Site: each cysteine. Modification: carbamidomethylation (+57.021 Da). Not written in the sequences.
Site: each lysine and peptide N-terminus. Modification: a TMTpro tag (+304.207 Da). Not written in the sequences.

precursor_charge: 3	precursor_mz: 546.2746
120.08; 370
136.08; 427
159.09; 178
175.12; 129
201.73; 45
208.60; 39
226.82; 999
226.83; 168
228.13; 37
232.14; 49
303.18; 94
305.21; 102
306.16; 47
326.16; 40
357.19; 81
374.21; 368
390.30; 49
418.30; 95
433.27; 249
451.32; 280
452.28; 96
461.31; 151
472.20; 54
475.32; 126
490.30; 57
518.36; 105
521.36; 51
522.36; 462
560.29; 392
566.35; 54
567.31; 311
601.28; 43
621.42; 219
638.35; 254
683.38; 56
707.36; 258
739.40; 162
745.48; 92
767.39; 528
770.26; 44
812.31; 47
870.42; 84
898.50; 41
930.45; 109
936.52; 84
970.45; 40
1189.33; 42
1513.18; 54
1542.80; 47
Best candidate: FDAEYFWAGAR
Est. probability: 99%
Theoretical neutral mass: 1635.8006 Da; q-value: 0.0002; From protein: Putative secreted protein (Bd2851, Q6MJC9); Protein positions: 110-120; Species: Bdellovibrio bacteriovorus; Order taken from the database: G9-A10
Peak annotations:
767.39 → b4
136.08 → Y immonium
560.29 → y5
120.08 → F immonium
374.21 → y4
567.31 → b2
707.36 → y6
638.35 → b3
159.09 → W immonium
739.40 → a4
175.12 → y1
930.45 → b5
305.21 → cleaved tag
452.28 → b1
303.18 → y3
870.42 → y7
357.19 → y4-NH3

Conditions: Species: Bdellovibrio bacteriovorus HD100. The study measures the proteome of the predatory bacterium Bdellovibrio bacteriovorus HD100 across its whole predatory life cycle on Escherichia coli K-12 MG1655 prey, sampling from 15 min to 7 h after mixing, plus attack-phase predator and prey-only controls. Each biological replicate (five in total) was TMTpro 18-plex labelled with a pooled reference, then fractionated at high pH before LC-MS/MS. Experimental condition: strain: HD100 and K-12 MG1655; material: cell pellet; genotype: wild type; medium: Ca/HEPES buffer. Enzyme: trypsin. Run on Orbitrap Fusion Lumos.